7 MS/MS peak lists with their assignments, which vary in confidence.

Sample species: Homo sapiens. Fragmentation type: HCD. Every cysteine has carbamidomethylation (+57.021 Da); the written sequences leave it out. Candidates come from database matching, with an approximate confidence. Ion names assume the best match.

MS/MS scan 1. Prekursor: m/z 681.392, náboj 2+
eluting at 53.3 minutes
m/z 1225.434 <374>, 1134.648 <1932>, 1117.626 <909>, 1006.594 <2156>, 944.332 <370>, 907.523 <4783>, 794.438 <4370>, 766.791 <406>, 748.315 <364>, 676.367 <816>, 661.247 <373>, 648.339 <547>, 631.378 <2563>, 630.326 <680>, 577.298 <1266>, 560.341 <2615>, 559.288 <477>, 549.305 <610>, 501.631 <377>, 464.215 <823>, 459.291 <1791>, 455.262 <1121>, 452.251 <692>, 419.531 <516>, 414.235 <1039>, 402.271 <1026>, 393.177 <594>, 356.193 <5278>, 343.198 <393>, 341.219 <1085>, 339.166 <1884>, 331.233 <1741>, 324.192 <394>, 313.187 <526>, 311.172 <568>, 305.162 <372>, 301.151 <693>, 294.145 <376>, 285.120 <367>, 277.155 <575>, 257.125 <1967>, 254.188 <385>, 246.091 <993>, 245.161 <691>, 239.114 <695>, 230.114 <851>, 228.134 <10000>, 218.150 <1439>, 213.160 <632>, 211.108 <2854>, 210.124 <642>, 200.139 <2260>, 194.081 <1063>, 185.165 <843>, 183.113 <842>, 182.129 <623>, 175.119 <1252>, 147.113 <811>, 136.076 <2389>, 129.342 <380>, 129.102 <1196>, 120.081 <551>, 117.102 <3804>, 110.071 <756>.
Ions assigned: 228.134 (b2) | 356.193 (b3) | 907.523 (y9) | 794.438 (y8) | 211.108 (b2-17) | 560.341 (y6) | 631.378 (y7) | 136.076 (Y immonium) | 200.139 (a2) | 1006.594 (y10) | 257.125 (QQ internal) | 1134.648 (y11) | 339.166 (b3-17) | 459.291 (y5) | 331.233 (y3) | 218.150 (y2) | 129.102 (y1-18) | 455.262 (b4) | 341.219 (QVI internal) | 402.271 (y4) | 1117.626 (y11-17) | 230.114 (ATG internal) | 185.165 (VI-28 internal) | 147.113 (y1) | 301.151 (ATGA internal) | 210.124 (b2-18) | 213.160 (VI internal) | 393.177 (YATG internal) | 277.155 (IY internal) | 313.187 (GALA internal) | 343.198 (TGAL internal)
Candidates, best first:
* VQQVIYATGALAK | 99%
Formula: C62H104N16O18

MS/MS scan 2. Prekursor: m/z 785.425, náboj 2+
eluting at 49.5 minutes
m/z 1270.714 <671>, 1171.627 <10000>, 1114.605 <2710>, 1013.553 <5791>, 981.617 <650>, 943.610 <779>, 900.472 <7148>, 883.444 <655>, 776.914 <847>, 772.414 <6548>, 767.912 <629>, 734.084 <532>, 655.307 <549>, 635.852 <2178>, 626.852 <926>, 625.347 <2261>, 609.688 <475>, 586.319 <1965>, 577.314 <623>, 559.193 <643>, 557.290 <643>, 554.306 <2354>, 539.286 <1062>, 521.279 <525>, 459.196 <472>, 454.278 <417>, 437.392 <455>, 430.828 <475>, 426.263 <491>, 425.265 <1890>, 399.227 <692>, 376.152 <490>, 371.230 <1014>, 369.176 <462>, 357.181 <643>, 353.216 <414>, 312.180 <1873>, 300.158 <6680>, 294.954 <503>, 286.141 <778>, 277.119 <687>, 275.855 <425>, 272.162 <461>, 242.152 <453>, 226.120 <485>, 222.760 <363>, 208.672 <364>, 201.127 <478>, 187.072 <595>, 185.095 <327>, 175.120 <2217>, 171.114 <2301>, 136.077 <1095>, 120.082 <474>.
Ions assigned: 1171.627 (y10) | 900.472 (y7) | 300.158 (b3) | 772.414 (y6) | 1013.553 (y8) | 1114.605 (y9) | 554.306 (y4) | 171.114 (b2) | 625.347 (y5) | 175.120 (y1) | 635.852 (y11^2) | 586.319 (y10^2) | 425.265 (y3) | 312.180 (y2) | 539.286 (b6-18) | 371.230 (a4) | 626.852 (y11-18^2) | 776.914 (parent-17^2) | 286.141 (GEV internal) | 399.227 (b4) | 1270.714 (y11) | 883.444 (y7-17) | 557.290 (b6) | 577.314 (y10-18^2) | 187.072 (GE internal) | 120.082 (F immonium) | 272.162 (a3) | 242.152 (LQ internal)
Candidates, best first:
* LGEVGTLQFAELHR | 99%
Formula: C70H112N20O21

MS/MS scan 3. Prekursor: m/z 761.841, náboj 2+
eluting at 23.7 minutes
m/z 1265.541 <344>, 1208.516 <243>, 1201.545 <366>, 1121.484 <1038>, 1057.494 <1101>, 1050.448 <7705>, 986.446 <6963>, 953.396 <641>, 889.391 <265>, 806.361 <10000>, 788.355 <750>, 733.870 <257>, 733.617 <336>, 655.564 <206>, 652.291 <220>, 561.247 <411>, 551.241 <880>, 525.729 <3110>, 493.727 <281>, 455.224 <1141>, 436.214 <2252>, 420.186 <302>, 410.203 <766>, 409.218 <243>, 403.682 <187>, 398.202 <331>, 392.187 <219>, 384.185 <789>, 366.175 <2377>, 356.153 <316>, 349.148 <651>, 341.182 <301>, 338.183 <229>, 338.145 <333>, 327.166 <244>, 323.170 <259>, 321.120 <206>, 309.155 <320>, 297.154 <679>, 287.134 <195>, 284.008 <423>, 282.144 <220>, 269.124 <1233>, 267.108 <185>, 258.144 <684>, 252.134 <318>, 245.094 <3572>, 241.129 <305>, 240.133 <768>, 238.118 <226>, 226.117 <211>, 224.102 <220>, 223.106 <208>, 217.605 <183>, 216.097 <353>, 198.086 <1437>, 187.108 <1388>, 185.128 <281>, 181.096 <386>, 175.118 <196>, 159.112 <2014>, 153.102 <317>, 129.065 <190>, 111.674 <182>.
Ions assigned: 806.361 (y8) | 1050.448 (y10) | 986.446 (y10-64) | 245.094 (PM(+15.99) internal) | 525.729 (y10^2) | 436.214 (y4) | 159.112 (a2) | 198.086 (AGS-18 internal) | 187.108 (b2) | 455.224 (b6-18) | 1057.494 (y11-64) | 1121.484 (y11) | 551.241 (y5) | 384.185 (b5-18) | 240.133 (b3-18) | 788.355 (y8-18) | 258.144 (b3) | 297.154 (b4-18) | 953.396 (y9) | 561.247 (y11^2) | 1201.545 (y13-64) | 216.097 (AGS internal) | 1265.541 (y13) | 493.727 (y10-64^2) | 1208.516 (y12) | 652.291 (y6) | 175.118 (y1) | 287.134 (AGSA internal) | 129.065 (AG internal) | 403.682 (y8^2)
Candidates, best first:
* SVAGSAPM(+15.99)PGTDSSSR | 99%
Formula: C59H99N19O26S

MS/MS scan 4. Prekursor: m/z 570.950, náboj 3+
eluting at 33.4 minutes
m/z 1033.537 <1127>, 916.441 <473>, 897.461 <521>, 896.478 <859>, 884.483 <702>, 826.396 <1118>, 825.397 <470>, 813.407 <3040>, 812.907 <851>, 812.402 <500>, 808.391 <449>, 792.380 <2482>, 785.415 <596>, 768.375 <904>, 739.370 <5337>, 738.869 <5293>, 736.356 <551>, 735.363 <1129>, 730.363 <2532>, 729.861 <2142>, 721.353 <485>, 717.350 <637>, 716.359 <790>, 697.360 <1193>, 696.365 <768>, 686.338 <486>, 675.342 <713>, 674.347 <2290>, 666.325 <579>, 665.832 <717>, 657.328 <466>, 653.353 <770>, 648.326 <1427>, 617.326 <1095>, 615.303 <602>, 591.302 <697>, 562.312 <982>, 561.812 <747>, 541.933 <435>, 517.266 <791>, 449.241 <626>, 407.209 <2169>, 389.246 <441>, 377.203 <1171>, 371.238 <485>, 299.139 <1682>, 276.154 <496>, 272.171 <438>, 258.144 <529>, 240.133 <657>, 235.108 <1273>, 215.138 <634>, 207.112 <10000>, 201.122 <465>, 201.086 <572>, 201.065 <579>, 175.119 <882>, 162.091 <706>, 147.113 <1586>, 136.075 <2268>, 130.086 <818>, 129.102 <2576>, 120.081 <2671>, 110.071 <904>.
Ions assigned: 207.112 (a2) | 739.370 (y12^2 iso1) | 738.869 (y12^2) | 120.081 (F immonium) | 129.102 (y1-18) | 730.363 (y12-17^2) | 674.347 (y11^2) | 136.075 (Y immonium) | 729.861 (y12-18^2) | 147.113 (y1) | 235.108 (b2) | 377.203 (y3) | 1033.537 (y8) | 617.326 (y10^2) | 110.071 (H immonium) | 768.375 (y6) | 896.478 (y7) | 812.907 (y13^2 iso1) | 130.086 (y1-17) | 517.266 (y8^2) | 653.353 (y5) | 665.832 (y11-17^2) | 215.138 (IT internal) | 258.144 (y2-18) | 812.402 (y13^2) | 276.154 (y2) | 201.122 (SI internal)
Candidates, best first:
* SFENSIHKDYITEK | 99%
Formula: C76H115N19O26

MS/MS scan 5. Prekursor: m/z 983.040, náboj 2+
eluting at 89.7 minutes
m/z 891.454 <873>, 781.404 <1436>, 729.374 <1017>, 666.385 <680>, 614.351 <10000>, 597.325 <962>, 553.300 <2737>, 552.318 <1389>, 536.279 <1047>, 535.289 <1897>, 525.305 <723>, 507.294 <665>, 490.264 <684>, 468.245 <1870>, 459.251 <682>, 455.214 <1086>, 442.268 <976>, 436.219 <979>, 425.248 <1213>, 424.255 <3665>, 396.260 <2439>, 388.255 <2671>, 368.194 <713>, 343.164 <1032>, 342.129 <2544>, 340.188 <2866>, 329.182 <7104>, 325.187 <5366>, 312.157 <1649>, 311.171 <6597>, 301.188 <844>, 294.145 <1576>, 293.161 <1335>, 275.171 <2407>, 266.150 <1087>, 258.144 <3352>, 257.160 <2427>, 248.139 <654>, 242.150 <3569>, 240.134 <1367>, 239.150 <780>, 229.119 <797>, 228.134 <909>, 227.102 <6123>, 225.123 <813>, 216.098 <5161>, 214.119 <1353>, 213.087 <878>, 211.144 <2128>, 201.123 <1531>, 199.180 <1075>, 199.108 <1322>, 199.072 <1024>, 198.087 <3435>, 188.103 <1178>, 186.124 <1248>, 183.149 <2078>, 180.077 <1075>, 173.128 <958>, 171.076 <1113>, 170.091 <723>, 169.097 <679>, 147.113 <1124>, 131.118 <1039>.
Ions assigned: 614.351 (y5) | 329.182 (b3) | 311.171 (b3-18) | 227.102 (PE internal) | 325.187 (PLN internal) | 216.098 (b2) | 424.255 (b4-18) | 242.150 (LQ internal) | 198.087 (b2-18) | 258.144 (y2-17) | 340.188 (PEI internal) | 553.300 (b5-17) | 388.255 (y3) | 342.129 (DPE internal) | 257.160 (y2-18) | 275.171 (y2) | 211.144 (PL internal) | 183.149 (PL-28 internal) | 468.245 (PEIQ internal) | 312.157 (b3-17) | 201.123 (SL internal) | 552.318 (b5-18) | 214.119 (NV internal) | 199.108 (PE-28 internal) | 186.124 (NV-28 internal) | 188.103 (a2) | 147.113 (y1) | 455.214 (EIDP internal) | 199.072 (b2-17) | 729.374 (y6) | 442.268 (b4) | 597.325 (y5-17) | 173.128 (SL-28 internal) | 228.134 (LN internal) | 213.087 (DP internal) | 301.188 (a3) | 229.119 (VE internal) | 666.385 (PLNVEI internal)
Candidates, best first:
* QSLLQPLNVEIDPEIQK as its M+1 isotope | 90%
Formula: C87H146N22O29

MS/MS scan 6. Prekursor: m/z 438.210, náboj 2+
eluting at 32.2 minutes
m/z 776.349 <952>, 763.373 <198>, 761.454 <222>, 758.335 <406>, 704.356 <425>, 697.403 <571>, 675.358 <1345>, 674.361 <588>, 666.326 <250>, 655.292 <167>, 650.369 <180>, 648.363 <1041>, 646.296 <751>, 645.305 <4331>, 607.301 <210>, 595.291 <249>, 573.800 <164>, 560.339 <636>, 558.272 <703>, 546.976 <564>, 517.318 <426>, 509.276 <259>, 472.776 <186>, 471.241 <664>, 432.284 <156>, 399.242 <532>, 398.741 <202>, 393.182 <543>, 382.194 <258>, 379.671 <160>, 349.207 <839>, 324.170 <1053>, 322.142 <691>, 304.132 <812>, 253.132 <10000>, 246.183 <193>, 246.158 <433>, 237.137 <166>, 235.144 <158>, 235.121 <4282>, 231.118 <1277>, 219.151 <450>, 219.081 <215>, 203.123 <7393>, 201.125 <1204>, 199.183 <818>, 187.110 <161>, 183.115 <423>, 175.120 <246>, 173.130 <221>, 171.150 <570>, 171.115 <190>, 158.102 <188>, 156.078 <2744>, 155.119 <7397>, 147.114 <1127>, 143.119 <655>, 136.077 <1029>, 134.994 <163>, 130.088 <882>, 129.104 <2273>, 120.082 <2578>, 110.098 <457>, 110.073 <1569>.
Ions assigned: 253.132 (y2) | 203.123 (a2) | 645.305 (y6) | 235.121 (y2-18) | 156.078 (y1) | 120.082 (F immonium) | 110.073 (H immonium) | 231.118 (b2) | 324.170 (y3) | 776.349 (y7) | 304.132 (SSF-18 internal) | 558.272 (y5) | 322.142 (SSF internal) | 471.241 (y4) | 393.182 (SSFA internal) | 758.335 (y7-18) | 219.081 (MS internal) | 379.671 (y7-18^2)
Candidates, best first:
* VMSSFAPH | 99%
Formula: C39H58N10O11S

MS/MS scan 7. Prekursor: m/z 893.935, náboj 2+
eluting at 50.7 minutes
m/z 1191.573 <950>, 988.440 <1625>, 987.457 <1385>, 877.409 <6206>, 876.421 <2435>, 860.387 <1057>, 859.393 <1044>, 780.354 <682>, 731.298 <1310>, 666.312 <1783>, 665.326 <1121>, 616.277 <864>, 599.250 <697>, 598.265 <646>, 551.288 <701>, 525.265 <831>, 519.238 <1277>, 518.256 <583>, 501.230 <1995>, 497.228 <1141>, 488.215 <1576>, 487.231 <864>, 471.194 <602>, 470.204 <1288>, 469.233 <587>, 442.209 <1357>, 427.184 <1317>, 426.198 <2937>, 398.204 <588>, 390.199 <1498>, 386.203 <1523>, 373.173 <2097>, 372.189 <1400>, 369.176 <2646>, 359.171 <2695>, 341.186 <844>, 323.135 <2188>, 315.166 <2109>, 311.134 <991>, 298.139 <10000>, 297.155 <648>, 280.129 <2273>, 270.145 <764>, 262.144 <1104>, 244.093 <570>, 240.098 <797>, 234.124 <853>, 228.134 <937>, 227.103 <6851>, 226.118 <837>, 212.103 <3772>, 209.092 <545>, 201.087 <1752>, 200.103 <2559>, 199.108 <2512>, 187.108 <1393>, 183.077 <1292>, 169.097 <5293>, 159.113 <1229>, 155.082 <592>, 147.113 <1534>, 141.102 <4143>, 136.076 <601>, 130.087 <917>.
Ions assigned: 298.139 (b3) | 227.103 (PE internal) | 877.409 (y7) | 169.097 (b2) | 141.102 (a2) | 212.103 (PN internal) | 426.198 (PEAQ internal) | 359.171 (PNF internal) | 369.176 (b4) | 200.103 (AQ internal) | 199.108 (PE-28 internal) | 280.129 (b3-18) | 315.166 (QVS internal) | 373.173 (y3-17) | 501.230 (y4-18) | 666.312 (y5) | 201.087 (EA internal) | 988.440 (y8-17) | 488.215 (PNFQ(+0.98) internal) | 147.113 (y1) | 386.203 (AQVS internal) | 390.199 (y3) | 372.189 (y3-18) | 187.108 (VS internal) | 987.457 (y8-18) | 731.298 (PNFQ(+0.98)QD internal) | 183.077 (EA-18 internal) | 519.238 (y4) | 159.113 (VS-28 internal) | 497.228 (b5) | 665.326 (b7-18) | 262.144 (y2) | 860.387 (y7-17) | 859.393 (y7-18) | 1191.573 (y10) | 228.134 (QV internal) | 130.087 (y1-17) | 487.231 (QPNF internal) | 616.277 (PNFQ(+0.98)Q internal) | 226.118 (QP internal) | 525.265 (PEAQV internal) | 270.145 (a3) | 780.354 (y6) | 297.155 (QVS-18 internal) | 244.093 (QD internal) | 209.092 (PE-18 internal)
Candidates, best first:
* APEAQVSVQPNFQ(+0.98)QDK | 80%
* APEAQVSVQPN(+0.98)FQQDK | 20%
Too few site-determining ions to place the modification firmly.